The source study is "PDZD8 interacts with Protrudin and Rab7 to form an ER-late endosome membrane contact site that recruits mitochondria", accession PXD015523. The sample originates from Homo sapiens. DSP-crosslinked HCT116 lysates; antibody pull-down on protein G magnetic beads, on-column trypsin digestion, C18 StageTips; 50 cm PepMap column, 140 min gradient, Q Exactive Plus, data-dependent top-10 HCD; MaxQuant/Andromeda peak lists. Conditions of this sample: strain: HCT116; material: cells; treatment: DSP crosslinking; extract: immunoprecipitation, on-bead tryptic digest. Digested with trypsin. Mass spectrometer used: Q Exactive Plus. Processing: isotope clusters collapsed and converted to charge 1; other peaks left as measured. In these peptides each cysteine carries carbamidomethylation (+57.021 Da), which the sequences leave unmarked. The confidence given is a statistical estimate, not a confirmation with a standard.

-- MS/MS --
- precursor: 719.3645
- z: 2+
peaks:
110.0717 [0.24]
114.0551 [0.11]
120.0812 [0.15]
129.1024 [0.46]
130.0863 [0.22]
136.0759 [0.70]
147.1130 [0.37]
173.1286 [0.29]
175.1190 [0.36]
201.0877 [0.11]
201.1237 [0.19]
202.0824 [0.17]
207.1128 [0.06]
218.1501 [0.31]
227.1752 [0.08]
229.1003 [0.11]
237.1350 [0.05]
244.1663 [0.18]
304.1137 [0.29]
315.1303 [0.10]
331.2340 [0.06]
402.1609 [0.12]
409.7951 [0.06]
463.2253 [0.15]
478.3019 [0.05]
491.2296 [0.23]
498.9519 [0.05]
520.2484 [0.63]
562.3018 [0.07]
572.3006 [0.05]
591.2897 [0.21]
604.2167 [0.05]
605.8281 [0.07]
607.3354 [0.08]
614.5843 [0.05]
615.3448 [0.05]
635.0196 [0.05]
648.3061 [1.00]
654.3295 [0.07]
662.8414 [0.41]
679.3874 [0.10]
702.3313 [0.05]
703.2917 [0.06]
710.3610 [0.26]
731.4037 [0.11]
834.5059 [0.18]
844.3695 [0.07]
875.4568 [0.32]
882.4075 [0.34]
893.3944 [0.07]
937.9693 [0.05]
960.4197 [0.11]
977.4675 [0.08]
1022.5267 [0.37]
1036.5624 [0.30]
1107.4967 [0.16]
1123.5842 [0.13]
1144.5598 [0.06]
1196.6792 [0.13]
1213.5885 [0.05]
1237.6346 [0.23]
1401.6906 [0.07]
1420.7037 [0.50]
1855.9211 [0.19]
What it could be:
#1 (+42.01)-ASNSSDVKEFLAK, 0.99
Elemental formula: C62H100N16O23 | Monoisotopic mass: 1436.7147 Da | Error: -0.2 ppm | Bonds covered: 11 of 12 | Protein: Isoform 2 of cAMP-dependent protein kinase catalytic subunit alpha (PRKACA, P17612-2) | Organism: Homo sapiens | Observed mass: 1436.714 Da
Fragment annotation: 114.0551 b1 | 120.0812 F immonium | 129.1024 y1-H2O | 130.0863 y1-NH3 | 147.1130 y1 | 201.0877 b2 | 201.1237 y2-NH3 | 218.1501 y2 | 315.1303 b3 | 331.2340 y3 | 402.1609 b4 | 478.3019 y4 | 562.3018 y10++ | 604.2167 b6 | 607.3354 y5 | 654.3295 y12-NH3++ | 662.8414 y12++ | 703.2917 b7 | 710.3610 p-H2O++ | 834.5059 y7 | 960.4197 b9 | 1036.5624 y9 | 1107.4967 b10 | 1123.5842 y10 | 1237.6346 y11